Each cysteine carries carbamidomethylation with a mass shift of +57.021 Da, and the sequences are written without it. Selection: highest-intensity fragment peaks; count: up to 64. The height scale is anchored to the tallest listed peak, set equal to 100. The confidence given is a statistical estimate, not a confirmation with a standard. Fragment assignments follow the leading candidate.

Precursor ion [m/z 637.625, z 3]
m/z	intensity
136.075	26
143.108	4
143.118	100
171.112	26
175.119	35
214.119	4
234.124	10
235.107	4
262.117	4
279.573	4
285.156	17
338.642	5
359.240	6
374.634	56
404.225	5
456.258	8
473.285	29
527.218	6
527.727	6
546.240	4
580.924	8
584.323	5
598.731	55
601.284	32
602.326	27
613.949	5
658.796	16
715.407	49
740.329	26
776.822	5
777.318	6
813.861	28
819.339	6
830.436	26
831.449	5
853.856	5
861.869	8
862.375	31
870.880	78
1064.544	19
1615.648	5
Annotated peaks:
ion	m/z
y1	175.12
y3	359.24
y4	473.29
y5	602.33
y6	715.41
y7	830.44
y9	1064.54
y11(2+)	658.80
y12(2+)	740.33
y13(2+)	813.86
y14(2+)	870.88
y14(3+)	580.92
y15(3+)	613.95
b2	171.11
b3	285.16
y4-NH3	456.26
y5-H2O	584.32
y14-H2O(2+)	861.87
y14-NH3(2+)	862.38
a2	143.12
VN internal	214.12
NF-CO internal	234.12
AY internal	235.11
NF internal	262.12
Imm-Y	136.08
Top hit: AVNFYDVAYDLENALR plus a calcium ion in place of two protons (+37.947 Da), site not determined
Est. probability: 90%
Protein: UPF0342 protein YheA (yheA, O07542) | Measured neutral mass: 1909.853 Da

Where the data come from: Species in the dataset: Escherichia coli and Bacillus subtilis subsp. subtilis 6051-HGW. Recorded for this sample: strain: ATCC 6051; material: cells; medium: Bacillus minimal medium with glucose; treatment: glucose-2-13C labeling; dose: 0% 13C2 glucose (natural abundance). Digestion: trypsin. Spectra were acquired by HCD fragmentation; the instrument was Q Exactive Plus.